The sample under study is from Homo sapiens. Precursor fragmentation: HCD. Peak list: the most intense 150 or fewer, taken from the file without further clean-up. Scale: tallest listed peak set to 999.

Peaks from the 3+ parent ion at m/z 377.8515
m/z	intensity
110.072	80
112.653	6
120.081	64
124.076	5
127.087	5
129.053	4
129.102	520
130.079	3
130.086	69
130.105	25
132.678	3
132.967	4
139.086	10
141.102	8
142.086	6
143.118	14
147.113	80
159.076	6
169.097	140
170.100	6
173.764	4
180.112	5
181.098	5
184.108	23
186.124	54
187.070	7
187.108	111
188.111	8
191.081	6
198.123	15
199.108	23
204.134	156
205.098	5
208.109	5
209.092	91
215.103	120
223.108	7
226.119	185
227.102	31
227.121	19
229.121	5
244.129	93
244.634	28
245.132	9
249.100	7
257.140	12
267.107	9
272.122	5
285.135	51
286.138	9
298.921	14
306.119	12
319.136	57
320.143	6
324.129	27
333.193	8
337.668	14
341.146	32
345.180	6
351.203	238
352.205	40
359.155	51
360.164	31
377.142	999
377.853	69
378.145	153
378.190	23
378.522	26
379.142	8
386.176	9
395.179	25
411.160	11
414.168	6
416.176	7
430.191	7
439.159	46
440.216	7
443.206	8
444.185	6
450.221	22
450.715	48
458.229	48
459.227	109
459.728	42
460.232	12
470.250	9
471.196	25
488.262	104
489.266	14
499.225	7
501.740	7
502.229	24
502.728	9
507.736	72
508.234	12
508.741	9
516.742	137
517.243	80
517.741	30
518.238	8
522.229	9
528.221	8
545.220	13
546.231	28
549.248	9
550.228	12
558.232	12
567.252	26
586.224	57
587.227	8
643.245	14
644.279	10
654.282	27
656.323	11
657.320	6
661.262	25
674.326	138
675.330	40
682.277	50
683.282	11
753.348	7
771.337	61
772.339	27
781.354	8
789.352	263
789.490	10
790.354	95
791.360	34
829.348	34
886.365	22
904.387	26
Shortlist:
1) VDKDGEHFGK, secure
PTMs: none; Chemical formula: C49H74N14O17; Precursor error: -2.6 ppm; Cleavages seen: 8 of 9; Protein's organism: Homo sapiens; Neutral mass: 1130.533 Da
Fragment assignments:
y1 147.113
y2 204.134
y3 351.203
y4 488.262
y6 674.326
y6(2+) 337.668
y7 789.352
y7(2+) 395.179
y8(2+) 459.227
y9(2+) 516.742
b2 215.103
b4 458.229
b7 781.354
y1-18 129.102
y1-17 130.086
y2-18 186.124
y3-18 333.193
y4-18 470.250
y7-18 771.337
y7-18(2+) 386.176
y8-18(2+) 450.221
y8-17(2+) 450.715
y9-18(2+) 507.736
b4-18 440.216
a2 187.108
a7 753.348
parent(3+) 377.853
internal GE-28 159.076
internal GE 187.070
internal FG 205.098
internal DK 244.129
internal EH-18 249.100
internal HF-28 257.140
internal EH 267.107
internal HF 285.135
internal GEH-18 306.119
internal GEH 324.129
internal DKD 359.155
internal DKDG 416.176
internal KDGE 430.191
internal DGEH 439.159
internal GEHF 471.196
H immonium 110.072
F immonium 120.081
y1-18 isotope 130.105
a2 isotope 188.111
internal DK isotope 245.132
internal HF isotope 286.138
y3 isotope 352.205
parent(3+) isotope 378.190
parent(3+) 2nd isotope 378.522
y8(2+) isotope 459.728
y8(2+) 2nd isotope 460.232
y4 isotope 489.266
y9-18(2+) isotope 508.234
y9-18(2+) 2nd isotope 508.741
y9(2+) isotope 517.243
y9(2+) 2nd isotope 517.741
y9(2+) 3rd isotope 518.238
y6 isotope 675.330
y7-18 isotope 772.339
y7 isotope 790.354
y7 2nd isotope 791.360